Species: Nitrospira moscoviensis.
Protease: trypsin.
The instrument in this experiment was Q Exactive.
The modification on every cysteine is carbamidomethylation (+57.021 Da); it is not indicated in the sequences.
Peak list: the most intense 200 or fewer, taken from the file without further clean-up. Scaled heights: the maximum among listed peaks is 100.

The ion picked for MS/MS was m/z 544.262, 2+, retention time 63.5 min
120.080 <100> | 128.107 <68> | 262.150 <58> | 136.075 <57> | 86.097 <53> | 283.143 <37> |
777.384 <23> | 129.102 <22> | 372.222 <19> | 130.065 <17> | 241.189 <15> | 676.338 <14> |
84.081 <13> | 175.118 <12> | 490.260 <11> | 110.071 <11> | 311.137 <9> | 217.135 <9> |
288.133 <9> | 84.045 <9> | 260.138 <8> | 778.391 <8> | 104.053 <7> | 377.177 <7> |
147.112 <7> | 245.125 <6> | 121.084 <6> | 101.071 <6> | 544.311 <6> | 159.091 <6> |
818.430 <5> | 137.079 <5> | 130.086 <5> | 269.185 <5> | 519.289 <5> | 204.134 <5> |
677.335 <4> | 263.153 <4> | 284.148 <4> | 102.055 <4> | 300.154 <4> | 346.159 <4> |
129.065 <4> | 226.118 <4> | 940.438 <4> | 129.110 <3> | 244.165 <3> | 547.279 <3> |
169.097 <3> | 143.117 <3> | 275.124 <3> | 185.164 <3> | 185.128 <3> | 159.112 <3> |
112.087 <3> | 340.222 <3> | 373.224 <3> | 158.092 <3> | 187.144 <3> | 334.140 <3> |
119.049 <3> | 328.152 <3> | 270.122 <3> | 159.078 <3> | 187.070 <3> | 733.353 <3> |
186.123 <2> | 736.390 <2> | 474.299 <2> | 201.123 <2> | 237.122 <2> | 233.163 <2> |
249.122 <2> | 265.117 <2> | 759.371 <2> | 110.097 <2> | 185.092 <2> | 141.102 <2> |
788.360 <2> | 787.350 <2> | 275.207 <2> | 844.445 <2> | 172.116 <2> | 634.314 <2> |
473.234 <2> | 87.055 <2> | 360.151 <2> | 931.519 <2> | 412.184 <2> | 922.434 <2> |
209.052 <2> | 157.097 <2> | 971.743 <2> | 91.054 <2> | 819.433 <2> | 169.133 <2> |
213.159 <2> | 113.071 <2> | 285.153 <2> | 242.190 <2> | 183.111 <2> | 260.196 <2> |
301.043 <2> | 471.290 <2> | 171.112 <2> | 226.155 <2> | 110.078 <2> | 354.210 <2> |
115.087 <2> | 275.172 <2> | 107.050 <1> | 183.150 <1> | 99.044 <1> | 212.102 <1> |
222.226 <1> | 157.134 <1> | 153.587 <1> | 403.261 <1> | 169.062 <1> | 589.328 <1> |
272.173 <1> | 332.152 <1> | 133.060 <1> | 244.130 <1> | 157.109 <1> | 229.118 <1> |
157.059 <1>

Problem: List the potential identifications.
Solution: FYTWLDSR
ID confidence: 99%
Other possibilities: none

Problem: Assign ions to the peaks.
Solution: 120.080 Imm-F | 262.150 y2 | 136.075 Imm-Y | 86.097 Imm-L/I | 283.143 a2 | 777.384 y6 | 676.338 y5 | 175.118 y1 | 490.260 y4 | 311.137 b2 | 288.133 internal-TW | 260.138 internal-TW-CO | 778.391 y6+i | 377.177 y3 | 245.125 y2-NH3 | 121.084 Imm-F+i | 159.091 Imm-W | 137.079 Imm-Y+i | 677.335 y5+i | 263.153 y2+i | 284.148 a2+i | 112.087 Imm-R-NH3 | 158.092 y1-NH3 | 270.122 internal-TW-H2O | 201.123 internal-LD-CO | 237.122 y4-NH3²⁺ | 265.117 internal-YT | 759.371 y6-H2O | 473.234 y4-NH3 | 360.151 y3-NH3 | 412.184 b3 | 922.434 y7-H2O | 285.153 a2+2i | 157.109 y1-H2O | 229.118 internal-LD

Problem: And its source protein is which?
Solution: Quinol-cytochrome c reductase, fused cytochrome b/c subunit (qcrB, A0A0K2GHJ9), residues 5 to 12.

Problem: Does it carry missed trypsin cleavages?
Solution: The peptide contains none.